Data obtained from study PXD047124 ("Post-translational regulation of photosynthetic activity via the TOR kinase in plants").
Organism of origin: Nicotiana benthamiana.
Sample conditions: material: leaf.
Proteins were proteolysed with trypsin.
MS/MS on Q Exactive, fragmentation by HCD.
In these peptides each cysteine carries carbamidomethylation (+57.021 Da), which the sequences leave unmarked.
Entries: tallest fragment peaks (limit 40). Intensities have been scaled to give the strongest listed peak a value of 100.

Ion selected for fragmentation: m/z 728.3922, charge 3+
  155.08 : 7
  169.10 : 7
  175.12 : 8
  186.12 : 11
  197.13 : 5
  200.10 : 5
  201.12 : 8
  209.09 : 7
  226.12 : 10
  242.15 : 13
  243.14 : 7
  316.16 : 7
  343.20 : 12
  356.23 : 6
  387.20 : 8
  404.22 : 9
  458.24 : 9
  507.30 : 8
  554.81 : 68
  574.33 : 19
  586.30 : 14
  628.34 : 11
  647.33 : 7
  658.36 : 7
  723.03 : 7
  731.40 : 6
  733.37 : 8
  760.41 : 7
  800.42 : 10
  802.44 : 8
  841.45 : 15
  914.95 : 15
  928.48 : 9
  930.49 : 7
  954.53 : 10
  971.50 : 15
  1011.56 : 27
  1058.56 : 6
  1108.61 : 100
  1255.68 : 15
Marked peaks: 155.08 = int(PG) | 169.10 = int(PA) | 175.12 = y1 | 200.10 = int(AQ) | 201.12 = int(VT) | 242.15 = b3 | 316.16 = int(PAF) | 343.20 = b4 | 387.20 = y4-NH3 | 404.22 = y4 | 458.24 = int(PAFAA) | 554.81 = y12 2+ | 574.33 = y6 | 586.30 = int(PAFAAQ) | 628.34 = y13 2+ | 658.36 = b7 | 800.42 = b9 | 841.45 = y9 | 928.48 = b10 | 954.53 = y10 | 1011.56 = y11 | 1108.61 = y12 | 1255.68 = y13
Possible peptides:
1) AAVTPAFAAQFPGLN[Ammonia-loss]GLGLSAAR (0.70)